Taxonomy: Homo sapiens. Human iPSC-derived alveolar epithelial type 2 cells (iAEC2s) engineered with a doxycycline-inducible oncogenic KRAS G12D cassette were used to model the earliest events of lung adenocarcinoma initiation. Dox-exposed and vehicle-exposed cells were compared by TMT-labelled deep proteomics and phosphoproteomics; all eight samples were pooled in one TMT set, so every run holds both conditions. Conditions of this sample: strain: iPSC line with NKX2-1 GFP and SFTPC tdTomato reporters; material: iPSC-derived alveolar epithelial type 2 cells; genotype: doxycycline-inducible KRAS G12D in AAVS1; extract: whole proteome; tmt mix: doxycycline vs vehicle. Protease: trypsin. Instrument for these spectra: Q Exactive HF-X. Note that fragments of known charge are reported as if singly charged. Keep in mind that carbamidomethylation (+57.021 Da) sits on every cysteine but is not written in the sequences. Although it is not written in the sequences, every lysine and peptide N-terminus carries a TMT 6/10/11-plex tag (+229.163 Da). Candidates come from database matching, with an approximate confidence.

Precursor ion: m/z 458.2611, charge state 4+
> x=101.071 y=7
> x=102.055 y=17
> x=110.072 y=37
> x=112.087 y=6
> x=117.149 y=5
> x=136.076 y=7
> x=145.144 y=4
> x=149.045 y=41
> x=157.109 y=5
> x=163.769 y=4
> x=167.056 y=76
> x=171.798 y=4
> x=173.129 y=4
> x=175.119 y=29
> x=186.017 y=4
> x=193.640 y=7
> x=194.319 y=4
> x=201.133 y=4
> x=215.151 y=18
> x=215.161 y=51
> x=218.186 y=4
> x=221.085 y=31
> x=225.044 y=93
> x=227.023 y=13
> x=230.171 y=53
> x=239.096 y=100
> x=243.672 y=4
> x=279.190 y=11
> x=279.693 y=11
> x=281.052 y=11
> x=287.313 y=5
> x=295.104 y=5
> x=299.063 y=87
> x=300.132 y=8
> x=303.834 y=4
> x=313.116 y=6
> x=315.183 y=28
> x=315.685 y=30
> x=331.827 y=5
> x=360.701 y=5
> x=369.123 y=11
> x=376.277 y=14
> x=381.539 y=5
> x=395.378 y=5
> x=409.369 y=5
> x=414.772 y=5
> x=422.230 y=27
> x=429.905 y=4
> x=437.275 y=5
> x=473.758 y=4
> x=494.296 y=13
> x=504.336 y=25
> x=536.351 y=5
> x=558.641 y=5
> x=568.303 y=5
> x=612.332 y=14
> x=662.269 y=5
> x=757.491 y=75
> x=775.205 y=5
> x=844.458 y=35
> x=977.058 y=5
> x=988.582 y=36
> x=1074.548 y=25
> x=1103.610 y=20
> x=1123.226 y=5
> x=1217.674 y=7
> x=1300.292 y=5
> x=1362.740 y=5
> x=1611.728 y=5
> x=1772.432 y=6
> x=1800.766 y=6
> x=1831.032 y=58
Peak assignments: 101.071 imm Q | 102.055 imm E | 112.087 imm R-NH3 | 157.109 y1-H2O | 175.119 y1 | 193.640 b1++ | 230.171 whole tag | 315.183 b3++ | 422.230 b5++ | 494.296 y6++ | 612.332 b3-NH3 | 757.491 y4
Peptide: RQDVDTEPQKR 90%
Mods: only the fixed ones | Molecular formula: C71[13C]8H134N22[15N]2O25 | Precursor error: -0.4 ppm | Intensity explained: 21% | Protein match: Zinc finger CCCH domain-containing protein 13 (ZC3H13, Q5T200) | Position in protein: 93-103 | Taxon: Homo sapiens | Observed mass: 1829.015 Da | Order not fixed by the main ion series: Q2-D3, V4-D5, T6-E7, P8-K10